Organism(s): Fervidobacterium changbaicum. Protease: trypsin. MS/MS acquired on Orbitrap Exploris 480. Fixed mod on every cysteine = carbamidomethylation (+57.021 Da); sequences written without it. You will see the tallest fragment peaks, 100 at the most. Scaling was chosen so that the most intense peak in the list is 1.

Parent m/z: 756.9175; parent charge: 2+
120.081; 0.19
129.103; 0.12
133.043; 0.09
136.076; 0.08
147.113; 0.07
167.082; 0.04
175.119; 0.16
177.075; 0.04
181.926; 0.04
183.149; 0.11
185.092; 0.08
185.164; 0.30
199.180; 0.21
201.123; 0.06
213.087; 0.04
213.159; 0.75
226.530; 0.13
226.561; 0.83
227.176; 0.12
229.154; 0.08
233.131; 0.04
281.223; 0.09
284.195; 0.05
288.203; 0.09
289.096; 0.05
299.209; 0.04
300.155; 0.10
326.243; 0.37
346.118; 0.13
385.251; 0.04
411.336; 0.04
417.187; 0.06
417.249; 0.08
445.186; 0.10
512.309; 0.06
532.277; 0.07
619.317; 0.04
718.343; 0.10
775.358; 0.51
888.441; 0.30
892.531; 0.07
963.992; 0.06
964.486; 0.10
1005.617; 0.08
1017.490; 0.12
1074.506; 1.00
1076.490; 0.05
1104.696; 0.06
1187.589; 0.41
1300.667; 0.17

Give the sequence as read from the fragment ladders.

The neutral mass calculated from the precursor m/z 756.9175 and charge 2+ is 1511.820 Da.

The y ladder begins at 19.018 (water plus a proton) and is read from the C-terminus:
y1 175.119: +156.101 = R
y2 288.203: +113.084 = L/I
y3 417.249: +129.046 = E
y4 532.277: +115.028 = D
y? 718.343: +186.066 = possibly W, or A + D, or E + G
y? 775.358: +57.015 = G
y? 888.441: +113.083 = L/I
y? 1017.490: +129.049 = E
y? 1074.506: +57.016 = G
y? 1187.589: +113.083 = L/I
y? 1300.667: +113.078 = L/I
Remainder from the last y ion to MH+: 212.16 = possibly L/I + V

We read the b series from the N-terminus, starting from a proton (1.007):
b2 213.159: +212.152 = possibly L/I + V
b3 326.243: +113.084 = L/I

Reading, N- to C-terminus: <212.152>LLGELG<186.066>DELR (unresolved stretches are given as masses). Each L may be isoleucine.

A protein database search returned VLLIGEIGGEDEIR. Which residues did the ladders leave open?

- VL: calculated 212.152, observed 212.152
- GE: calculated 186.064, observed 186.066
Whole peptide: calculated 1511.820 Da, measured 1511.820.

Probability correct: 99%
Peak identities: 175.119 -> y1, 185.164 -> a2, 199.180 -> internal-LL-CO, 213.159 -> b2, 227.176 -> internal-LL, 284.195 -> internal-LIG, 288.203 -> y2, 300.155 -> internal-IGE, 326.243 -> b3, 417.249 -> y3, 532.277 -> y4, 718.343 -> y6, 775.358 -> y7, 888.441 -> y8, 1017.490 -> y9, 1074.506 -> y10, 1187.589 -> y11, 1300.667 -> y12